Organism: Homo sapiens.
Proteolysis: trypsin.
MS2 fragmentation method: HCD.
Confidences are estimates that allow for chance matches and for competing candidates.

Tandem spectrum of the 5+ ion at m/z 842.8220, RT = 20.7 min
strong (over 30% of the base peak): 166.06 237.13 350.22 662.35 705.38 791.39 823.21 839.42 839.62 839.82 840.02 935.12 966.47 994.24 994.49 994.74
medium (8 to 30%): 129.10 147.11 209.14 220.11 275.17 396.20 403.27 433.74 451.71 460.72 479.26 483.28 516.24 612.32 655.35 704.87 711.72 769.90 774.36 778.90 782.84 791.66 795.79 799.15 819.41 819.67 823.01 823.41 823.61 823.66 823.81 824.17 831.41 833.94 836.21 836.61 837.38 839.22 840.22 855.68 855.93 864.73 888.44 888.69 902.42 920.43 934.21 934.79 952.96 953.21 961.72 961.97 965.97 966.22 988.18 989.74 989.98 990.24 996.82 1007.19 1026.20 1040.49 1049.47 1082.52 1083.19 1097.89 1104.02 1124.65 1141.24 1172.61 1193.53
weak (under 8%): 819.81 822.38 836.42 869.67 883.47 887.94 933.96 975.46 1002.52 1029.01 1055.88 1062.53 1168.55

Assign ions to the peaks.
147.11 is y1, 275.17 is y3, 403.27 is y4, 662.35 is y7, 791.39 is y8, 396.20 is y8²⁺, 920.43 is y9, 460.72 is y9²⁺, 1049.47 is y10, 1193.53 is y12, 782.84 is y17²⁺, 975.46 is y20²⁺, 1104.02 is y22²⁺, 1168.55 is y23²⁺, 864.73 is y25³⁺, 934.79 is y27³⁺, 1082.52 is y31³⁺, 823.01 is y38⁵⁺, 237.13 is b2, 350.22 is b3, 479.26 is b4, 483.28 is b8²⁺, 612.32 is b10²⁺, 704.87 is b12²⁺, 1002.52 is b17²⁺, 129.10 is y1-H2O, 774.36 is y8-NH3, 451.71 is y9-H2O²⁺, 516.24 is y10-H2O²⁺, 209.14 is a2, 839.22 is prec-H2O⁵⁺, 839.42 is prec-NH3⁵⁺, 705.38 is b12²⁺ 13C, 823.21 is y38⁵⁺ 13C, 823.41 is y38⁵⁺ 13C2, 823.61 is y38⁵⁺ 13C3, 839.62 is prec-NH3⁵⁺ 13C, 839.82 is prec-NH3⁵⁺ 13C2, 840.02 is prec-NH3⁵⁺ 13C3, 935.12 is y27³⁺ 13C

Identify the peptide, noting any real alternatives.
VHLEKETKEEGKPLQQEKEKEKAGGEGGSEEEGSDKGAK
Match probability: 99%